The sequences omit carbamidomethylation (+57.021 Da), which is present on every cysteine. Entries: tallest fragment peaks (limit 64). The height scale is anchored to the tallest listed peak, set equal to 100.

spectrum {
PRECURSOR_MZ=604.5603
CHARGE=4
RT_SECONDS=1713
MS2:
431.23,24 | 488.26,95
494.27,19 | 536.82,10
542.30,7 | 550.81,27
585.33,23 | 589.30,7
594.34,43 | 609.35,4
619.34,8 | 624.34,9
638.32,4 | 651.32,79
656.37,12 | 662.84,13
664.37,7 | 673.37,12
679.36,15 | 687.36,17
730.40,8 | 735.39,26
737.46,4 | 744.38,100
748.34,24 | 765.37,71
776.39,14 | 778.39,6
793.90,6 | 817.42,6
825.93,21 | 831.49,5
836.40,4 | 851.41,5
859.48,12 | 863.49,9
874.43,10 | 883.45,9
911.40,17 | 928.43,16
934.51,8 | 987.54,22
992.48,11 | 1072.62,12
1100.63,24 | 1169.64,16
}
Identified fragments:
* 431.23 = y4
* 488.26 = y5
* 651.32 = y6
* 765.37 = y7
* 928.43 = y8
* 859.48 = b8
* 987.54 = b9
* 494.27 = b9 2+
* 1100.63 = b10
* 550.81 = b10 2+
* 594.34 = b11 2+
* 687.36 = b12 2+
* 744.38 = b13 2+
* 825.93 = b14 2+
* 748.34 = y7-NH3
* 911.40 = y8-NH3
* 542.30 = b10-NH3 2+
* 1169.64 = b11-H2O
* 585.33 = b11-H2O 2+
* 735.39 = b13-H2O 2+
* 817.42 = b14-NH3 2+
* 874.43 = b15-NH3 2+
* 831.49 = a8
* 1072.62 = a10
Potential peptides:
1. SYKGRGPIQLSWNYNYGQAGR, probable, 90%
Formula: C108H159N33O31
Precursor mass error: +10.0 ppm
Explained intensity: 79%
Cleavages seen: 10 of 20
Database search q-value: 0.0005
Order taken from the database: S1-I8, Q18-R21

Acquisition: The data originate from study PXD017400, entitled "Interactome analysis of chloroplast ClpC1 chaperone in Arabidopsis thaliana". The sample originates from Arabidopsis thaliana. enzyme=trypsin. The measurements were made on Q Exactive.